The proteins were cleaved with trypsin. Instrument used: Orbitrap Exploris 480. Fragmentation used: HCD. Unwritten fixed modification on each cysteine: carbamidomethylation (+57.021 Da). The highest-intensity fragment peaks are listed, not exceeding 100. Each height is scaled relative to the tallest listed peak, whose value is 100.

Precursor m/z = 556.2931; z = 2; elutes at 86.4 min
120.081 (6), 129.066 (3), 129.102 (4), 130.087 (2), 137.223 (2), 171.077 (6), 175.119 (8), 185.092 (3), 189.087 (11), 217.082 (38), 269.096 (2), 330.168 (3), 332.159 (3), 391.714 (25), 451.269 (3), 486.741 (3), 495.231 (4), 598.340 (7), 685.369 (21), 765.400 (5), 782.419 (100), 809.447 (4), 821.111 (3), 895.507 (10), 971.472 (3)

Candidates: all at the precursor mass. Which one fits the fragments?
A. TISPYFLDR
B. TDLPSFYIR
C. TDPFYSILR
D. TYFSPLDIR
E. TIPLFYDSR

Answer: B
How many b and y ions does each candidate match? 1 for A, 9 for B, 3 for C, 1 for D and 1 for E.

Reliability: confident, 99%
Ion assignments:
- 120.081: immonium F
- 175.119: y1+
- 185.092: internal-PS
- 189.087: a2+
- 217.082: b2+
- 330.168: b3+
- 332.159: internal-PSF
- 391.714: y6++
- 451.269: y3+
- 598.340: y4+
- 685.369: y5+
- 765.400: y6-NH3+
- 782.419: y6+
- 895.507: y7+